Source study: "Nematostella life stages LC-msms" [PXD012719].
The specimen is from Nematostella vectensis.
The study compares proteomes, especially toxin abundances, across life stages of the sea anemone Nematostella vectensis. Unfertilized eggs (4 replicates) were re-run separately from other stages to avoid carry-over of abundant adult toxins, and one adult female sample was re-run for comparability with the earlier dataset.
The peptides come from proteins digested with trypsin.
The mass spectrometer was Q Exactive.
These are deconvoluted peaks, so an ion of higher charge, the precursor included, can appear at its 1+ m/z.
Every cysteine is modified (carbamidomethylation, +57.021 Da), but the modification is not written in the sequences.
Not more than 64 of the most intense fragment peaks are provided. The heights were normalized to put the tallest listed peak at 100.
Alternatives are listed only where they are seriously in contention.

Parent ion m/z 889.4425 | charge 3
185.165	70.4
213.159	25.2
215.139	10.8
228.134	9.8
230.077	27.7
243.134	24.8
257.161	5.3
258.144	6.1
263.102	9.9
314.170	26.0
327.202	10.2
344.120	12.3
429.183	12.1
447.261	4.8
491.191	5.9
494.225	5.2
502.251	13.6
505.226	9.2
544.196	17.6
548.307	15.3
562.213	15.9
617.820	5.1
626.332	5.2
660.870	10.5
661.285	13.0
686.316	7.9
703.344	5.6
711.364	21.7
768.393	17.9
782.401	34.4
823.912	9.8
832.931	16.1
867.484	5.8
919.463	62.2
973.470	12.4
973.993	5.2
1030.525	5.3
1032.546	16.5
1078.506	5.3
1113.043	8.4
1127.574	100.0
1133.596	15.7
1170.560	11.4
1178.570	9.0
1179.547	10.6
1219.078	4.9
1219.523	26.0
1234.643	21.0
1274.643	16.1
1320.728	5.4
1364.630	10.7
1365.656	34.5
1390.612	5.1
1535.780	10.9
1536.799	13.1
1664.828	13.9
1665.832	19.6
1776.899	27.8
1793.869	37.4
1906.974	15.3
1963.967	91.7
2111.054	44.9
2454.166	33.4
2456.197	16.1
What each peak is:
mz,ion
447.261,y4
548.307,y5 +T
711.364,y6 +Y
782.401,y7 +A
919.463,y8 +H
1032.546,y9 +I
1133.596,y10 +T
1234.643,y11 +T
617.820,y11++
1365.656,y12 +M
1535.780,y14 +GL
768.393,y14++
1664.828,y15 +E
832.931,y15++
1793.869,y16 +E
1906.974,y17 +L
1963.967,y18 +G
2111.054,y19 +F
1113.043,y20++ +N
1170.560,y21++ +D
2454.166,y22 +N
213.159,b2 +VI
327.202,b3 +N
703.344,b6 +DNF
257.161,y2-H2O
258.144,y2-NH3
823.912,y15-H2O++
973.470,y18-H2O++
973.993,y18-NH3++
1219.078,y22-NH3++
686.316,b6-NH3
185.165,a2
215.139,int TI
228.134,int IN
230.077,int ND
243.134,int LE
344.120,int NDN
491.191,int NDNF
1665.832,y15 isotope
Match: VINDNFGLEEGLMTTIHAYTATQK
P(correct): 0.99
Calculated monoisotopic mass: 2665.3058 Da; Precursor error: -0.0 ppm; Matched intensity: 67%; Protein: Glyceraldehyde-3-phosphate dehydrogenase (NEMVEDRAFT_v1g243086, A7S5Y2); Measured neutral mass: 2665.306 Da